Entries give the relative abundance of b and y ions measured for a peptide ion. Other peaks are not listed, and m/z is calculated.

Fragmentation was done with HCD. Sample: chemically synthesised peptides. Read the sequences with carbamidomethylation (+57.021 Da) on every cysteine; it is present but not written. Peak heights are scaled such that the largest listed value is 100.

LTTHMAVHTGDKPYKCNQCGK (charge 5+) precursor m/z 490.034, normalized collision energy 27
ion at 147.113, 26 "y1"
ion at 204.134, 29 "y2"
ion at 215.139, 37 "b2"
ion at 364.165, 31 "y3"
ion at 385.508, 58 "y9³⁺"
ion at 446.229, 15 "b8²⁺"
ion at 519.238, 54 "y13³⁺"
ion at 564.924, 69 "y14³⁺"
ion at 577.758, 76 "y9²⁺"
ion at 582.777, 26 "b11²⁺"
ion at 621.626, 57 "y16³⁺"
ion at 641.805, 29 "y10²⁺"
ion at 665.306, 100 "y17³⁺"
ion at 710.992, 66 "y18³⁺"
ion at 778.353, 64 "y13²⁺"
ion at 778.358, 64 "y20³⁺"

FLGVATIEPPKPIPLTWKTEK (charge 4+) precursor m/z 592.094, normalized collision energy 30
ion at 147.113, 11 "y1"
ion at 261.160, 38 "b2"
ion at 318.181, 20 "b3"
ion at 377.203, 5 "y3"
ion at 396.716, 4 "y6²⁺"
ion at 417.250, 3 "b4"
ion at 488.287, 4 "b5"
ion at 501.785, 25 "y8²⁺"
ion at 505.298, 3 "y4"
ion at 512.305, 11 "y13³⁺"
ion at 558.327, 4 "y9²⁺"
ion at 593.013, 4 "y15³⁺"
ion at 626.696, 9 "y16³⁺"
ion at 650.375, 17 "y17³⁺"
ion at 691.377, 8 "y5"
ion at 719.427, 7 "y12²⁺"
ion at 767.953, 100 "y13²⁺"
ion at 792.425, 13 "y6"
ion at 832.475, 24 "y14²⁺"
ion at 889.017, 22 "y15²⁺"
ion at 905.509, 4 "y7"
ion at 939.540, 24 "y16²⁺"
ion at 975.059, 25 "y17²⁺"
ion at 1002.562, 17 "y8"
ion at 1212.699, 9 "y10"

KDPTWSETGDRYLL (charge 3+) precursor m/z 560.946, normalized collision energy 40
ion at 132.102, 100 "y1"
ion at 244.129, 50 "b2"
ion at 245.186, 14 "y2"
ion at 341.182, 8 "b3"
ion at 442.230, 19 "b4"
ion at 564.350, 25 "y4"
ion at 628.309, 12 "b5"
ion at 637.294, 10 "b11²⁺"
ion at 679.377, 18 "y5"
ion at 736.399, 70 "y6"
ion at 837.446, 69 "y7"
ion at 844.384, 7 "b7"
ion at 966.489, 17 "y8"

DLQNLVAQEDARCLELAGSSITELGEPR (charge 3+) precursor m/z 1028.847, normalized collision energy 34
ion at 175.119, 18 "y1"
ion at 229.118, 17 "b2"
ion at 272.172, 100 "y2"
ion at 357.177, 23 "b3"
ion at 401.209, 7 "y7²⁺"
ion at 401.214, 7 "y3"
ion at 458.236, 19 "y4"
ion at 471.220, 36 "b4"
ion at 571.320, 22 "y5"
ion at 584.304, 49 "b5"
ion at 665.354, 4 "y13²⁺"
ion at 677.341, 3 "b12²⁺"
ion at 683.372, 11 "b6"
ion at 700.362, 14 "y6"
ion at 754.409, 5 "b7"
ion at 757.357, 6 "b13²⁺"
ion at 801.410, 35 "y7"
ion at 878.420, 6 "b15²⁺"
ion at 882.468, 3 "b8"
ion at 914.494, 16 "y8"
ion at 980.002, 29 "y18²⁺"
ion at 1001.526, 17 "y9"
ion at 1037.515, 8 "y19²⁺"
ion at 1088.558, 20 "y10"
ion at 1102.037, 7 "y20²⁺"
ion at 1145.580, 58 "y11"
ion at 1166.066, 17 "y21²⁺"
ion at 1193.089, 6 "b22²⁺"
ion at 1201.584, 51 "y22²⁺"
ion at 1216.617, 29 "y12"
ion at 1251.119, 40 "y23²⁺"
ion at 1257.611, 5 "b23²⁺"
ion at 1307.661, 8 "y24²⁺"
ion at 1329.701, 16 "y13"
ion at 1353.676, 4 "b12"
ion at 1364.682, 13 "y25²⁺"
ion at 1428.711, 4 "y26²⁺"
ion at 1458.743, 7 "y14"